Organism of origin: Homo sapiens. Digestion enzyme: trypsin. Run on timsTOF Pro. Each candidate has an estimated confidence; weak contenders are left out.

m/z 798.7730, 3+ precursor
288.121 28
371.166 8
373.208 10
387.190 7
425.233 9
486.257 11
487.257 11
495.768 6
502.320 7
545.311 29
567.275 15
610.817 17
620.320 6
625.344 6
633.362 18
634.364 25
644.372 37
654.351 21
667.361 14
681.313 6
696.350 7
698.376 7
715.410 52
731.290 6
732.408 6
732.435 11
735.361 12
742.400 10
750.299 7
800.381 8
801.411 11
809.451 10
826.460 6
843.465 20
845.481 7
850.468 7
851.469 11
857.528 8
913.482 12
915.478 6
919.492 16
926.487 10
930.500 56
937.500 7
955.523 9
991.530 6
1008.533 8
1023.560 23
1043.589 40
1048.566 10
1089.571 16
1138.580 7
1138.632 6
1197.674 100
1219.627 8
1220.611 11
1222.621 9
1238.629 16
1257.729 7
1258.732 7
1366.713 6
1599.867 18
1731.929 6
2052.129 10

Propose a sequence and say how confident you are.
VLGSEPAPVSAETLLSQAVEQLR (confidence 0.99)

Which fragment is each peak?
y(8) = 930.500, y(6) = 715.410, y(9) = 1043.589, y(5) = 644.372, y(4) = 545.311, int SAE = 288.121, b(7) = 654.351, y(7) = 843.465, b(10)-H2O = 919.492, b(13) = 1238.629, y(8)-NH3 = 913.482, b(13)-H2O = 1220.611, b(5) = 486.257, b(11) = 1008.533, y(11) iso1 = 1258.732, b(10) = 937.500, y(6)-NH3 = 698.376, int LGSE = 387.190, b(9) = 850.468, y(11) = 1257.729

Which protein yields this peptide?
Pleckstrin homology domain-containing family O member 2 (PLEKHO2, Q8TD55), residues 430 to 452.